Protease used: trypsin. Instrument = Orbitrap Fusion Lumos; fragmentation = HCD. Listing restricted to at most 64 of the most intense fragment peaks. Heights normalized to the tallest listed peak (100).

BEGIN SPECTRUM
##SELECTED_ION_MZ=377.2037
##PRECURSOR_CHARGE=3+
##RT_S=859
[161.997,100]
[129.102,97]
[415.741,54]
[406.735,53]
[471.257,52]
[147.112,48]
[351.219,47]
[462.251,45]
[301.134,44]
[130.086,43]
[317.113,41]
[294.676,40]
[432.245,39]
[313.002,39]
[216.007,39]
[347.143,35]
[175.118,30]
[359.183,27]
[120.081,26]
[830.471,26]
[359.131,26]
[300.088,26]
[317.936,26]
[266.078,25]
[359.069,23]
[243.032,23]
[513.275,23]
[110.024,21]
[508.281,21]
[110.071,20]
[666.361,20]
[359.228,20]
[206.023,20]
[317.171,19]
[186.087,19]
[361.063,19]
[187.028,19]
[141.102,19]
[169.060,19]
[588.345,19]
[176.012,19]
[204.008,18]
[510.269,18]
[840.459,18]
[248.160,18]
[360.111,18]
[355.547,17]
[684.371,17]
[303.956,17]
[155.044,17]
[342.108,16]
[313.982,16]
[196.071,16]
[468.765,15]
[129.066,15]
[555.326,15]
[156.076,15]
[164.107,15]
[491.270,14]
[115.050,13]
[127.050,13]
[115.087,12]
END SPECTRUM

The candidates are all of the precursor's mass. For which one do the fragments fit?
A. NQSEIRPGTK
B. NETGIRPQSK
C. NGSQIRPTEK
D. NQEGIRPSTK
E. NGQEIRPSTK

E. Ion types: b and y; matched: 3 for A, 2 for B, 2 for C, 7 for D and 9 for E.

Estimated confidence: secure
Explained peaks:
| m/z | ion |
|---|---|
| 147.112 | y1 |
| 248.160 | y2 |
| 432.245 | y4 |
| 588.345 | y5 |
| 294.676 | y5 2+ |
| 351.219 | y6 2+ |
| 830.471 | y7 |
| 415.741 | y7 2+ |
| 508.281 | y9 2+ |
| 129.102 | y1-H2O |
| 130.086 | y1-NH3 |
| 406.735 | y7-H2O 2+ |
| 471.257 | y8-NH3 2+ |
| 155.044 | b2-NH3 |